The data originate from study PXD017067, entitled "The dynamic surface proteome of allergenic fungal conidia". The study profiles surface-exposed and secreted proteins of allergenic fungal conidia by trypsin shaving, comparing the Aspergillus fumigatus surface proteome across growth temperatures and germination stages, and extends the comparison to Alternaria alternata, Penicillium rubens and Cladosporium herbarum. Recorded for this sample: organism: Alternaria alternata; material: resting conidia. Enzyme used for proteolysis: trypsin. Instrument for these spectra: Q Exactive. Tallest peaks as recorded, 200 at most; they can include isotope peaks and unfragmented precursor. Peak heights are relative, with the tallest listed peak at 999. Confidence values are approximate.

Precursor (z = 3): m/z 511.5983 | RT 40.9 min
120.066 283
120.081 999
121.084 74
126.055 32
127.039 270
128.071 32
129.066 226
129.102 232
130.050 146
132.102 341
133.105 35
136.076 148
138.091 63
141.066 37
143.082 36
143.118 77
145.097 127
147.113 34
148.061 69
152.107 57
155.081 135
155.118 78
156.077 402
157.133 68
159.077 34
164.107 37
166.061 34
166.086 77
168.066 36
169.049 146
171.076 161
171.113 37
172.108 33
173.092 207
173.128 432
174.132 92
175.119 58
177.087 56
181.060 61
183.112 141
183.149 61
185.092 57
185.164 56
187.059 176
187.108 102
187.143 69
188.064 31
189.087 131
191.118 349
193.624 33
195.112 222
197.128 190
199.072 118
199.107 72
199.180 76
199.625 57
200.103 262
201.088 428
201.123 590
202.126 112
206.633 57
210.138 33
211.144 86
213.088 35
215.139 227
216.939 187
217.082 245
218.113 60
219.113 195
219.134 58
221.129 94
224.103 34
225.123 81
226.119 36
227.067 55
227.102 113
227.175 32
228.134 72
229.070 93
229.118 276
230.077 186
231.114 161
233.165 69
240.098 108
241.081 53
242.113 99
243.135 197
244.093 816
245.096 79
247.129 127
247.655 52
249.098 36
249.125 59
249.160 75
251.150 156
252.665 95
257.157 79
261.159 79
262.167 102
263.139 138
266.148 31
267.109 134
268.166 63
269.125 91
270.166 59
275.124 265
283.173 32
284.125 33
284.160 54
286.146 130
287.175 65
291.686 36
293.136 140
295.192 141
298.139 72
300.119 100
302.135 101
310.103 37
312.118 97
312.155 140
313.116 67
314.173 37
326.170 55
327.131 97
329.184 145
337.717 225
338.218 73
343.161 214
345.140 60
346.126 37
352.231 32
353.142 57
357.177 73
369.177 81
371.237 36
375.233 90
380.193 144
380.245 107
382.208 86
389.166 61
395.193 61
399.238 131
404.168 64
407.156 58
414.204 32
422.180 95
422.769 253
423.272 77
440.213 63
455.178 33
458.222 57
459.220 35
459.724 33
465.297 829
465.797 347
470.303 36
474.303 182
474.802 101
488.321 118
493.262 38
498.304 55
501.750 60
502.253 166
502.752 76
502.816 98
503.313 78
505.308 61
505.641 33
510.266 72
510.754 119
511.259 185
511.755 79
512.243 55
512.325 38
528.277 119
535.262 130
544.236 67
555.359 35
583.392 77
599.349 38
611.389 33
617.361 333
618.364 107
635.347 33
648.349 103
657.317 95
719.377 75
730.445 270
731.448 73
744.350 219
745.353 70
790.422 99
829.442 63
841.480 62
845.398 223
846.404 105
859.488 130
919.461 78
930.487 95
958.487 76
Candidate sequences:
1. AGDLTSEELERIVT (almost certain)
Mods: none
Share of listed intensity explained: 15%
Bonds covered: 10 of 13
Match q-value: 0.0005
Protein: 40S ribosomal protein S18 (AA0117_g1070, A0A177DXZ8)
Position in protein: 58-71
Observed mass: 1531.773 Da
Order not shown by the fragments: A1-G2, S6-E7, R11-I12
Peaks accounted for: 120.066 -> y1, 219.134 -> y2, 488.321 -> y4, 617.361 -> y5, 730.445 -> y6, 859.488 -> y7, 129.066 -> b2, 244.093 -> b3, 357.177 -> b4, 458.222 -> b5, 201.123 -> y2-H2O, 599.349 -> y5-H2O, 841.480 -> y7-H2O, 440.213 -> b5-H2O, 329.184 -> a4, 202.126 -> y2-H2O isotope, 245.096 -> b3 isotope, 618.364 -> y5 isotope, 731.448 -> y6 isotope